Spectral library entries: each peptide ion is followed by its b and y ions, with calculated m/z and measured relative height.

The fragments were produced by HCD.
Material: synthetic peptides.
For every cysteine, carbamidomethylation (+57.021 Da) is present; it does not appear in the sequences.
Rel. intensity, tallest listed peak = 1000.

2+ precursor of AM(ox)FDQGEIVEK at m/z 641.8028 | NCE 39
- (147.113, 533) [y1]
- (219.080, 1000) [b2]
- (276.155, 641) [y2]
- (366.148, 61) [b3]
- (375.224, 725) [y3]
- (459.232, 30) [y8²⁺]
- (481.175, 52) [b4]
- (488.308, 429) [y4]
- (617.350, 70) [y5]
- (674.372, 315) [y6]
- (795.298, 17) [b7]
- (802.430, 125) [y7]
- (917.457, 179) [y8]
- (1064.526, 146) [y9]

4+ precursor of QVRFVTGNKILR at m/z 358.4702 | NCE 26
- (175.119, 385) [y1]
- (201.147, 70) [y3²⁺]
- (265.195, 104) [y4²⁺]
- (266.156, 21) [b4²⁺]
- (267.836, 29) [y7³⁺]
- (288.203, 1000) [y2]
- (322.216, 134) [y5²⁺]
- (350.727, 559) [y6²⁺]
- (384.235, 31) [b3]
- (401.916, 110) [y10³⁺]
- (434.938, 184) [y11³⁺]
- (450.785, 91) [y8²⁺]
- (524.319, 26) [y9²⁺]
- (529.382, 217) [y4]
- (531.304, 50) [b4]
- (643.425, 128) [y5]
- (700.446, 142) [y6]
- (788.441, 41) [b7]
- (801.494, 52) [y7]
- (902.484, 26) [b8]

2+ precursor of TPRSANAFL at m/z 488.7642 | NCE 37
- (132.102, 295) [y1]
- (199.108, 8) [b2]
- (257.143, 6) [b5²⁺]
- (279.170, 182) [y2]
- (314.164, 104) [b6²⁺]
- (349.683, 42) [b7²⁺]
- (355.209, 41) [b3]
- (442.241, 20) [b4]
- (513.278, 92) [b5]
- (627.321, 808) [b6]
- (698.358, 1000) [b7]
- (778.421, 10) [y7]
- (845.426, 132) [b8]
- (875.473, 8) [y8]

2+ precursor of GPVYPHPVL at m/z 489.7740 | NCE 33
- (132.102, 41) [y1]
- (155.081, 1000) [b2]
- (231.170, 43) [y2]
- (254.150, 342) [b3]
- (326.166, 25) [b6²⁺]
- (328.223, 675) [y3]
- (374.692, 13) [b7²⁺]
- (417.213, 36) [b4]
- (424.227, 13) [b8²⁺]
- (461.263, 69) [y8²⁺]
- (465.282, 385) [y4]
- (514.266, 11) [b5]
- (562.335, 481) [y5]
- (651.325, 94) [b6]
- (725.398, 278) [y6]
- (824.466, 217) [y7]
- (847.446, 9) [b8]

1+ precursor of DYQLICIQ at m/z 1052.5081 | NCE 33
- (147.076, 60) [y1]
- (260.160, 70) [y2]
- (279.098, 195) [b2]
- (407.156, 1000) [b3]
- (420.191, 62) [y3]
- (520.240, 482) [b4]
- (533.275, 10) [y4]
- (633.324, 73) [b5]
- (646.359, 2) [y5]
- (793.355, 32) [b6]
- (906.439, 3) [b7]

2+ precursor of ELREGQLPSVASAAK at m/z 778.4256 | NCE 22
- (147.113, 239) [y1]
- (218.150, 161) [y2]
- (243.134, 246) [b2]
- (289.187, 140) [y3]
- (376.219, 156) [y4]
- (447.256, 153) [y5]
- (528.278, 101) [b4]
- (555.301, 146) [b10²⁺]
- (590.820, 156) [b11²⁺]
- (669.854, 112) [b13²⁺]
- (705.373, 204) [b14²⁺]
- (713.358, 135) [b6]
- (713.904, 1000) [y14²⁺]
- (730.409, 264) [y8]
- (826.442, 349) [b7]
- (1028.573, 106) [y11]
- (1109.595, 135) [b10]
- (1180.632, 135) [b11]
- (1338.701, 243) [b13]
- (1409.738, 306) [b14]

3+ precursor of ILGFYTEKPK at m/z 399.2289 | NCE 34
- (147.113, 134) [y1]
- (227.175, 189) [b2]
- (244.166, 1000) [y2]
- (251.155, 12) [y4²⁺]
- (284.197, 78) [b3]
- (301.679, 24) [y5²⁺]
- (372.261, 389) [y3]
- (383.211, 263) [y6²⁺]
- (456.745, 99) [y7²⁺]
- (476.761, 24) [b8²⁺]
- (485.256, 151) [y8²⁺]
- (501.303, 311) [y4]
- (541.798, 52) [y9²⁺]
- (602.351, 978) [y5]
- (765.414, 769) [y6]
- (912.483, 81) [y7]
- (969.504, 203) [y8]

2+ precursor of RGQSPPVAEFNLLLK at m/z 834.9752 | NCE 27
- (147.113, 185) [y1]
- (260.197, 385) [y2]
- (373.281, 154) [y3]
- (429.220, 116) [b4]
- (461.741, 71) [b9²⁺]
- (486.365, 43) [y4]
- (535.275, 209) [b10²⁺]
- (592.296, 549) [b11²⁺]
- (600.408, 42) [y5]
- (648.838, 1000) [b12²⁺]
- (705.380, 260) [b13²⁺]
- (722.394, 153) [b7]
- (747.476, 76) [y6]
- (761.922, 131) [b14²⁺]
- (793.432, 116) [b8]
- (922.474, 263) [b9]
- (947.556, 20) [y8]
- (1069.542, 101) [b10]
- (1183.585, 216) [b11]
- (1240.730, 72) [y11]
- (1296.670, 179) [b12]
- (1409.754, 281) [b13]
- (1522.838, 130) [b14]

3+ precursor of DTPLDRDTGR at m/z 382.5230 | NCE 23
- (175.119, 33) [y1]
- (217.082, 84) [b2]
- (232.140, 9) [y2]
- (302.662, 22) [y5²⁺]
- (333.188, 23) [y3]
- (360.175, 58) [y6²⁺]
- (416.717, 108) [y7²⁺]
- (448.215, 4) [y4]
- (465.244, 1000) [y8²⁺]